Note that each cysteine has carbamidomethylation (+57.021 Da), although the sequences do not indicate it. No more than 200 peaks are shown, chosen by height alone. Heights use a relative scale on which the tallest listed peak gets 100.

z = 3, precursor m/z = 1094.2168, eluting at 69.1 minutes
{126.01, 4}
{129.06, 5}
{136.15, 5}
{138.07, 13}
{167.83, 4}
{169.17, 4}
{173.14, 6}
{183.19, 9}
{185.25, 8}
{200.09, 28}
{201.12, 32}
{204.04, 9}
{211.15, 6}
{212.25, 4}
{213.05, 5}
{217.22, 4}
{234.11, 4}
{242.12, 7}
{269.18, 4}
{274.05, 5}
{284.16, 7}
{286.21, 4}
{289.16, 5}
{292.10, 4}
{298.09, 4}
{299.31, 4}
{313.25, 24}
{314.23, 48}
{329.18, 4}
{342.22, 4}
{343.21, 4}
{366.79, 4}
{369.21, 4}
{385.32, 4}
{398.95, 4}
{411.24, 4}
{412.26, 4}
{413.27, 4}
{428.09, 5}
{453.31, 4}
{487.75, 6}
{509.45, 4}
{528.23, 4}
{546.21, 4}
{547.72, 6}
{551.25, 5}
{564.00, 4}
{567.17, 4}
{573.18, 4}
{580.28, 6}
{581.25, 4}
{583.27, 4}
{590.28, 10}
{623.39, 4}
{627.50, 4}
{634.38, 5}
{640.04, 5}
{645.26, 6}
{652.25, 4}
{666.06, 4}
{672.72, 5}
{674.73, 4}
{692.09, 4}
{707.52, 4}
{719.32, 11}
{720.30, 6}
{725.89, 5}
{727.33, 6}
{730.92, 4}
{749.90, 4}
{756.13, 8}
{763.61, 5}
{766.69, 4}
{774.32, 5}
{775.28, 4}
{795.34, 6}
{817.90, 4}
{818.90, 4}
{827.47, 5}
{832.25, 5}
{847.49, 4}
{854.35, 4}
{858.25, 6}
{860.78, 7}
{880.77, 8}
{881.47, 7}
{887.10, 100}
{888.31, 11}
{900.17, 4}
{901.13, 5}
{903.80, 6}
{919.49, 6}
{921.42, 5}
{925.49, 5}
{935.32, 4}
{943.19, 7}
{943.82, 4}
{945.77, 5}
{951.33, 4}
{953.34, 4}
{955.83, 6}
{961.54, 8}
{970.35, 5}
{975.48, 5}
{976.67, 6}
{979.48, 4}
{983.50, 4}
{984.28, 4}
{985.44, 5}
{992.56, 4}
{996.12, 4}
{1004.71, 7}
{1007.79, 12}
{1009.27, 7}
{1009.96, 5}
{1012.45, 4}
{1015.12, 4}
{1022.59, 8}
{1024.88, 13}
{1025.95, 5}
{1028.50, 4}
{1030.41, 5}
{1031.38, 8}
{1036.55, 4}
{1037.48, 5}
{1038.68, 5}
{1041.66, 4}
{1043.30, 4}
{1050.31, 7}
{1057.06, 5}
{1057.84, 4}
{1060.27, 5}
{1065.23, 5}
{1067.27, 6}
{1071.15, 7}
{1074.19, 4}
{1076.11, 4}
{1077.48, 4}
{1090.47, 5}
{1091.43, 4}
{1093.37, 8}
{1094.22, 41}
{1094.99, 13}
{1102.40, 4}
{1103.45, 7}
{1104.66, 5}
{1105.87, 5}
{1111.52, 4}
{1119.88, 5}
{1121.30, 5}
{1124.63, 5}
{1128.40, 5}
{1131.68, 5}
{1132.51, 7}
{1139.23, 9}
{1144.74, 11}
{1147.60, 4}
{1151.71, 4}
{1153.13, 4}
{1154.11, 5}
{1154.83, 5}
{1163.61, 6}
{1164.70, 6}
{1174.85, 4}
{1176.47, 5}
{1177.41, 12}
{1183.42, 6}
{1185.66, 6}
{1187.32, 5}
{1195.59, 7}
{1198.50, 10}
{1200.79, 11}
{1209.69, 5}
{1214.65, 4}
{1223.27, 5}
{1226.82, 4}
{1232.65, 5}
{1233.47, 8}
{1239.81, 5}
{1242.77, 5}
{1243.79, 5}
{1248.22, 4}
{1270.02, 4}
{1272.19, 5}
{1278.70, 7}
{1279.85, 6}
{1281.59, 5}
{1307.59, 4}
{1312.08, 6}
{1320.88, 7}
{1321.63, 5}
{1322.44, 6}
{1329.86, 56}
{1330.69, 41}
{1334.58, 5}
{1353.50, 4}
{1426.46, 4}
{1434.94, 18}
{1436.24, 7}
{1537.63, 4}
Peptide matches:
- AQLVPLPPSTYVEFTVSGTDCVAKEATEAAK isolated at M+1	30%
- AQ(+0.98)LVPLPPSTYVEFTVSGTDCVAKEATEAAK	20%
Either deamidation, or the instrument picked a heavier isotope.
Fragment annotation, taking the likeliest candidate: b2-NH3 183.19 | b2 200.09 | y2-NH3 201.12 | y3 289.16 | b3 313.25 | y6 590.28 | y7 or b7 719.32 | y8 847.49 | y25³⁺ 887.10 | y19²⁺ 1007.79 | y11 1177.41 | y25²⁺ 1329.86 | y27²⁺ 1434.94 | y15 1537.63

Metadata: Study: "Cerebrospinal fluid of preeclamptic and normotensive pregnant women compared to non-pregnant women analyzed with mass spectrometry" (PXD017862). Sample origin: Homo sapiens. Experimental condition: material: cerebrospinal fluid. The sample was digested using trypsin. Run on Orbitrap Fusion Lumos, fragmented with HCD. Fragment m/z values are accurate only to about 0.5.